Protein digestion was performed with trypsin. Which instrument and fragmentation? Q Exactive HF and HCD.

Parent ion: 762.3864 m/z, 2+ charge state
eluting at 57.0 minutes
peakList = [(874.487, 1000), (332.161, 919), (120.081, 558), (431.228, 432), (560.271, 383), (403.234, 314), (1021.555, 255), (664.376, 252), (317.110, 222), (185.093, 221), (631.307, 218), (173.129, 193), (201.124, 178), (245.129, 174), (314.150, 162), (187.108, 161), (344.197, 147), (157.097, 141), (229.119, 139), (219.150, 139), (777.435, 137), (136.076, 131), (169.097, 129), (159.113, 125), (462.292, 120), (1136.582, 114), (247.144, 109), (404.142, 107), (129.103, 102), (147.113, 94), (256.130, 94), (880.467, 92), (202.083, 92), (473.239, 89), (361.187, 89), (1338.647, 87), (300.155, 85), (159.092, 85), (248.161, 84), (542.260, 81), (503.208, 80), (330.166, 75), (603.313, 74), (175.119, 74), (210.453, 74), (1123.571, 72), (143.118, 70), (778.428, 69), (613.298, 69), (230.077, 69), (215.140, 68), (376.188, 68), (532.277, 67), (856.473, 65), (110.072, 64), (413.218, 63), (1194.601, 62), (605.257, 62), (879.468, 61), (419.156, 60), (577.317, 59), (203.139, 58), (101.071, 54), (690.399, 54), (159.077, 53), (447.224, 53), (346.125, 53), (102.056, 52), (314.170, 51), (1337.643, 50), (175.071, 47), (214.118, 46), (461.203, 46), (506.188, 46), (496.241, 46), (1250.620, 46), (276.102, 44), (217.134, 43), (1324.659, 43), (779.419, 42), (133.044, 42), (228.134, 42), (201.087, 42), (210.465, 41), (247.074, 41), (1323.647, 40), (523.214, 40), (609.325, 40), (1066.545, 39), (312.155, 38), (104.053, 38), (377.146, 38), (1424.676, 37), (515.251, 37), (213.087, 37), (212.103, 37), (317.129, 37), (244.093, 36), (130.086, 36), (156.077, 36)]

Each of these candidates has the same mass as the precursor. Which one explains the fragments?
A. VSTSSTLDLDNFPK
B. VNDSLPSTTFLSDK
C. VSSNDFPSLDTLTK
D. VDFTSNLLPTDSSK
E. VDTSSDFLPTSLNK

The answer is C.

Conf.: 0.99
Interpreted peaks: 120.081: Imm-F; 129.103: y1-H2O; 130.086: y1-NH3; 147.113: y1; 159.113: a2; 169.097: b2-H2O; 187.108: b2; 248.161: y2; 256.130: b3-H2O; 312.155: int. LDT-H2O; 314.150: int. FPS-H2O; 317.110: int. SND; 330.166: int. LDT; 332.161: int. FPS; 377.146: int. NDF; 404.142: int. SSND; 462.292: y4; 503.208: b5; 577.317: y5; 690.399: y6; 777.435: y7; 856.473: y8-H2O; 874.487: y8; 1021.555: y9; 1136.582: y10; 1250.620: y11; 1337.643: y12; 1424.676: y13